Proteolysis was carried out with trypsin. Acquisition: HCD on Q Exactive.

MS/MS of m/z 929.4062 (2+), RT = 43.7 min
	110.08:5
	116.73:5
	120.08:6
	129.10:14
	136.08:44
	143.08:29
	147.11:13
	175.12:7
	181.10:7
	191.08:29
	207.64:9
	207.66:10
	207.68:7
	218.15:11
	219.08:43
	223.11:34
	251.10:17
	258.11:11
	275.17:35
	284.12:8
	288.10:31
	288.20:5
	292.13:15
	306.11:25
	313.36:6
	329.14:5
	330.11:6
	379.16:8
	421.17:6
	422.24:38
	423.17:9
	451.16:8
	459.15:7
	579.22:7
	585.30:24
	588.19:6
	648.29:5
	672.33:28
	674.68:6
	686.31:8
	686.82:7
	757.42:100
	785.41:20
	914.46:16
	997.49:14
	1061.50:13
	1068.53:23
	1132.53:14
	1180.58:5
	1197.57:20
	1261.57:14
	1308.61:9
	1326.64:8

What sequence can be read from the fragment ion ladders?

A neutral mass of 1856.798 Da follows from the precursor at m/z 929.4062 with charge 2+.

From a start of water plus a proton (19.018), the y ions read from the C-terminal end:
y1 147.11: +128.09 = K
y2 218.15: +71.04 = A
y3 275.17: +57.02 = G
y4 422.24: +147.07 = F
y5 585.30: +163.06 = Y
y6 672.33: +87.03 = S
y7 785.41: +113.08 = L/I
y8 914.46: +129.05 = E
y9 1061.50: +147.04 = M(+15.99)
y10 1132.53: +71.03 = A
y11 1261.57: +129.04 = E
The whole peptide (MH+) lies 596.24 above the last y ion, matching a gap, not read here

b ladder (N-terminus first), start = proton (1.007):
b2 219.08: +218.07 = a gap consistent with A + M(+15.99), or M + S
b3 306.11: +87.03 = S

The complement of y 1261.57 lies 291.13 from b 306.11: a gap consistent with Q + Y

That gives [gap 218.07]S[gap 291.13]EAM(ox)ELSYFGAK; these steps do not settle the rest. Leu and Ile weigh the same, so both are written L.

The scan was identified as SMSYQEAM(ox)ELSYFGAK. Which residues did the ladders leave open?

Gap 218.07 -> SM (218.073)
Gap 291.13 -> YQ (291.122)
The whole peptide comes to 1856.796 Da, against 1856.798 measured.

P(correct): 99%
What each peak is:
147.11,y1
218.15,y2
275.17,y3
422.24,y4
585.30,y5
672.33,y6
785.41,y7
914.46,y8
1061.50,y9
1132.53,y10
1261.57,y11
219.08,b2
306.11,b3
129.10,y1-H2O
1068.53,y10-CH4SO
1197.57,y11-CH4SO
686.31,y12-H2O++
288.10,b3-H2O
451.16,b4-H2O
579.22,b5-H2O
191.08,a2
223.11,internal SY-CO
251.10,internal SY
258.11,internal QE
292.13,internal YQ
329.14,internal QEA
379.16,internal SYQ
421.17,internal YQE
120.08,immonium F
136.08,immonium Y